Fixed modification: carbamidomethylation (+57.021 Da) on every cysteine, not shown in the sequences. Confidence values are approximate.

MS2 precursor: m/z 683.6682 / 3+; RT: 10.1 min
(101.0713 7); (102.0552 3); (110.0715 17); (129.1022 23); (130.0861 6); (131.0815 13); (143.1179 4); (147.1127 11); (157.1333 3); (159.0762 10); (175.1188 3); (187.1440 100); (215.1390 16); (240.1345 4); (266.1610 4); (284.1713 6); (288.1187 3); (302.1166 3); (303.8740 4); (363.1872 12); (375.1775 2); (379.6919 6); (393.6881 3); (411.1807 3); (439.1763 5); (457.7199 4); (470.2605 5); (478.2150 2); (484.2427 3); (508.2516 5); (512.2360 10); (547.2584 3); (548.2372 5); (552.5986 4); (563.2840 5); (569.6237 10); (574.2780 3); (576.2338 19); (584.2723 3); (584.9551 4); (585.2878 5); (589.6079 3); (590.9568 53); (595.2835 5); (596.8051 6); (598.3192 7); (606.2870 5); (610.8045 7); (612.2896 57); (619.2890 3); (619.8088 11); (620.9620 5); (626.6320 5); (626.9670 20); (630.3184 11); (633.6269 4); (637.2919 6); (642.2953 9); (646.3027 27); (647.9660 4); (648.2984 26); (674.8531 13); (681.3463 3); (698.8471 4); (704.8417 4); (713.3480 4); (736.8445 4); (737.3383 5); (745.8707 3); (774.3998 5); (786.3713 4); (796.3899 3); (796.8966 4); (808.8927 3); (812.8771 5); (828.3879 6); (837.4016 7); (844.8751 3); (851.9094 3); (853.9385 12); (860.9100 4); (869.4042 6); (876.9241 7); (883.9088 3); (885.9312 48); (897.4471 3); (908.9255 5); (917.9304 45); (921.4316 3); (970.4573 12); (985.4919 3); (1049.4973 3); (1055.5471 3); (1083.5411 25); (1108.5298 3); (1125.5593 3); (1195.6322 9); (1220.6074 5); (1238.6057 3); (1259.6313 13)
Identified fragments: 147.1127 is y1, 363.1872 is y3, 478.2150 is y4, 646.3027 is y6, 774.3998 is y7, 921.4316 is y8, 1049.4973 is y9, 1259.6313 is y11, 630.3184 is y11(2+), 698.8471 is y12(2+), 869.4042 is y15(2+), 917.9304 is y16(2+), 612.2896 is y16(3+), 215.1390 is b2, 129.1022 is y1-H2O, 130.0861 is y1-NH3, 985.4919 is y9-CH4SO, 1195.6322 is y11-CH4SO, 598.3192 is y11-CH4SO(2+), 837.4016 is y15-CH4SO(2+), 885.9312 is y16-CH4SO(2+), 908.9255 is y16-H2O(2+), 187.1440 is a2, 302.1166 is internal-PGM[+15.9949], 439.1763 is internal-PGM[+15.9949]H, 576.2338 is internal-PGM[+15.9949]HH, 101.0713 is immonium Q, 102.0552 is immonium E, 110.0715 is immonium H
Candidates:
#1 TLPGM[+15.9949]HHPIQM[+15.9949]KPADSEK - very strong
Molecular formula: C87H141N25O28S2 | Cleavages seen: 11 of 17 | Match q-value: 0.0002 | From protein: CUGBP Elav-like family member 2 (CELF2, O95319) | Protein's organism: Homo sapiens | Stretches of unproven order: T1-L2, G4-H6, P8-I9, P13-A14, S16-E17

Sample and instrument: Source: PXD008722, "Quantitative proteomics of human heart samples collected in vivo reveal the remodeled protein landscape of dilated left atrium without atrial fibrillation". Sample origin: Homo sapiens. Peptides were produced with trypsin as the protease. Fragment spectra were generated by HCD and measured on Q Exactive.